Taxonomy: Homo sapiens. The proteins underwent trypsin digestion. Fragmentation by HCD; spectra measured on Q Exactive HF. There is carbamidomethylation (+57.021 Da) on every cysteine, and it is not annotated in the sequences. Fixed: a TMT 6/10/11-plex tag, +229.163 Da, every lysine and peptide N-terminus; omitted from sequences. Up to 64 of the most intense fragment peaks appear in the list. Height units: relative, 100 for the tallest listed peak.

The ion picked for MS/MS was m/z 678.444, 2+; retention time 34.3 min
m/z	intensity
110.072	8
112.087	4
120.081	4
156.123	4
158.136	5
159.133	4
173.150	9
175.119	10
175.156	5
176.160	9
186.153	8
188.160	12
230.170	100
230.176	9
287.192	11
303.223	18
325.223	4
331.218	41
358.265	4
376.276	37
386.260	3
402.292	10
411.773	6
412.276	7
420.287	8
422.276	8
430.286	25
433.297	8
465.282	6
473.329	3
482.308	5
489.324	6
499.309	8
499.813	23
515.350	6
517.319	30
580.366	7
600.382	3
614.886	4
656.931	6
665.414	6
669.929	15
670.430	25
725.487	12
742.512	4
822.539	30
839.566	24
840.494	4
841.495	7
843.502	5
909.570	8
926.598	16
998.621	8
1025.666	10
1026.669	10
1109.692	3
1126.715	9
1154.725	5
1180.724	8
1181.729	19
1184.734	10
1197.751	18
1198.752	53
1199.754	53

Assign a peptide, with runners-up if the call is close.
- TVSPPIRK (confidence 99%)

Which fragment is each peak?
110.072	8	?
112.087	4	imm R-NH3
120.081	4	?
156.123	4	?
158.136	5	?
159.133	4	?
173.150	9	?
175.119	10	?
175.156	5	?
176.160	9	?
186.153	8	?
188.160	12	?
230.170	100	tag ion
230.176	9	?
287.192	11	?
303.223	18	a1
325.223	4	?
331.218	41	b1
358.265	4	y1-H2O
376.276	37	y1
386.260	3	?
402.292	10	a2
411.773	6	y5-NH3++
412.276	7	b2-H2O
420.287	8	y5++
422.276	8	?
430.286	25	b2
433.297	8	?
465.282	6	?
473.329	3	?
482.308	5	?
489.324	6	a3
499.309	8	b3-H2O
499.813	23	?
515.350	6	y2-NH3
517.319	30	b3
580.366	7	?
600.382	3	?
614.886	4	?
656.931	6	?
665.414	6	?
669.929	15	parent-NH3++
670.430	25	?
725.487	12	y4-NH3
742.512	4	y4
822.539	30	y5-NH3
839.566	24	y5
840.494	4	?
841.495	7	?
843.502	5	?
909.570	8	y6-NH3
926.598	16	y6
998.621	8	?
1025.666	10	y7
1026.669	10	y7 iso1
1109.692	3	?
1126.715	9	?
1154.725	5	?
1180.724	8	?
1181.729	19	?
1184.734	10	?
1197.751	18	?
1198.752	53	?
1199.754	53	?

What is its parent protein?
LIM domain and actin-binding protein 1 (LIMA1, Q9UHB6), residues 607 to 614.